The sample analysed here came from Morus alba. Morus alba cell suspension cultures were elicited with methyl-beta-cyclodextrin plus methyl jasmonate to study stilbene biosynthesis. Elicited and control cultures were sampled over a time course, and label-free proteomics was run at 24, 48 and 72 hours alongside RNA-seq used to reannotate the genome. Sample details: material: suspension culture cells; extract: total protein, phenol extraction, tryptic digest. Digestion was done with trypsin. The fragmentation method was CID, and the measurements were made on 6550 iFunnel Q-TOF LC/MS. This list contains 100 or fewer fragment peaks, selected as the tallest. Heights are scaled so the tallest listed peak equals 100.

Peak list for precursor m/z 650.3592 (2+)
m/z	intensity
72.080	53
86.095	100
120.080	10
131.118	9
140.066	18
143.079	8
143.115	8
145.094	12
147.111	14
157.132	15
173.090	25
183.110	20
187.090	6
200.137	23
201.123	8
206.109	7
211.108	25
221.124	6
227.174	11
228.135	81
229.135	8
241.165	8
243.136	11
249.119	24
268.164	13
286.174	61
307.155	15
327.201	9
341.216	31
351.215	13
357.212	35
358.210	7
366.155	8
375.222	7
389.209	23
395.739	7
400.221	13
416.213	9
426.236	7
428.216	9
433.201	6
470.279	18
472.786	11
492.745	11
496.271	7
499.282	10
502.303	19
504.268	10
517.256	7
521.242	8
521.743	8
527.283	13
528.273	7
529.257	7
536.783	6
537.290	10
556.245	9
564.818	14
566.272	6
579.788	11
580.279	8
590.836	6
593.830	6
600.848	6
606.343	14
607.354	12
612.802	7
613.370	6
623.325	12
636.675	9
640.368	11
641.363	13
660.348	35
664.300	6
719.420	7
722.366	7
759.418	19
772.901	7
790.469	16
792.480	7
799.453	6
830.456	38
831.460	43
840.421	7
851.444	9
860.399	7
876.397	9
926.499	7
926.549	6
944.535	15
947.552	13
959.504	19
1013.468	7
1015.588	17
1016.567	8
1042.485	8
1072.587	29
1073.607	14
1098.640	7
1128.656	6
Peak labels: y1+ at 147.111 | y3+ at 375.222 | y4+ at 504.268 | y6+ at 660.348 | y7+ at 759.418 | y8+ at 830.456 | y9+ at 959.504 | y10+ at 1072.587 | y11++ at 593.830 | b2+ at 228.135 | b3+ at 341.216 | b6+ at 640.368 | y3-H2O+ at 357.212 | b2-NH3+ at 211.108 | a2+ at 200.137 | p-H2O++ at 641.363 | int. AVGV at 327.201 | int. NLEA at 428.216 | imm(V) at 72.080 | imm(L/I) at 86.095
Proposed peptides:
1. LNLEAVGVELDK (prob. 0.99)
Modified residues: none
Theoretical neutral mass: 1298.7082 Da
Precursor mass error: -3.3 ppm
Cleavages seen: 9 of 11
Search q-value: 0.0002
Measured neutral mass: 1298.704 Da
Another precursor seems to contribute: TAIAIDTILNQK, 2+, precursor 650.88. Ions: b2+ at 173.090 | b3+ at 286.174 | b8+ at 799.453 | y7+ at 831.460 | y8+ at 944.535 | y10+ at 1128.656